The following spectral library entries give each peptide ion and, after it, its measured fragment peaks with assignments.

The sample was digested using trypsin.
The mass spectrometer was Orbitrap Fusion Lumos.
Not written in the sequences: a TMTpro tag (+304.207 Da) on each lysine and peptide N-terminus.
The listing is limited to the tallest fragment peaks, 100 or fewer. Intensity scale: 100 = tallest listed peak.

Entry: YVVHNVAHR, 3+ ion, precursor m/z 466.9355
Mz 110.07 Int 79 [imm. H]
Mz 175.12 Int 25 [y1+]
Mz 209.10 Int 6 [int(AH)]
Mz 220.65 Int 3
Mz 226.81 Int 4
Mz 226.83 Int 5
Mz 237.13 Int 2 [int(VH)]
Mz 252.11 Int 9 [int(HN)]
Mz 252.15 Int 6
Mz 277.14 Int 2
Mz 279.15 Int 2
Mz 295.15 Int 9 [y2-NH3+]
Mz 305.21 Int 4 [intact tag]
Mz 312.18 Int 7 [y2+]
Mz 351.18 Int 5 [int(VHN)]
Mz 358.68 Int 7 [y6-NH3++]
Mz 366.19 Int 8 [y3-NH3+]
Mz 367.20 Int 25 [y6++]
Mz 378.21 Int 3
Mz 383.21 Int 27 [y3+]
Mz 402.24 Int 22 [b4++]
Mz 422.21 Int 6 [int(HNVA)]
Mz 440.28 Int 12 [a1+]
Mz 459.26 Int 22 [b5++]
Mz 482.28 Int 34 [y4+]
Mz 492.27 Int 5
Mz 508.80 Int 4 [b6++]
Mz 536.29 Int 3
Mz 539.35 Int 14 [a2+]
Mz 562.27 Int 3
Mz 566.35 Int 4
Mz 567.35 Int 100 [b2+]
Mz 579.30 Int 17 [y5-NH3+]
Mz 596.33 Int 90 [y5+]
Mz 607.29 Int 5
Mz 619.33 Int 2
Mz 620.35 Int 2
Mz 620.83 Int 2
Mz 621.34 Int 2
Mz 638.42 Int 8 [a3+]
Mz 665.41 Int 3
Mz 666.41 Int 85 [b3+]
Mz 673.35 Int 2
Mz 716.36 Int 9 [y6-NH3+]
Mz 733.38 Int 48 [y6+]
Mz 743.37 Int 1
Mz 744.35 Int 6
Mz 745.20 Int 1
Mz 803.48 Int 2 [b4+]
Mz 815.43 Int 2 [y7-NH3+]
Mz 832.45 Int 18 [y7+]
Mz 917.52 Int 1 [b5+]
Mz 931.52 Int 12 [y8+]
Mz 1090.14 Int 1
Mz 1094.58 Int 2
Confidence: 0.99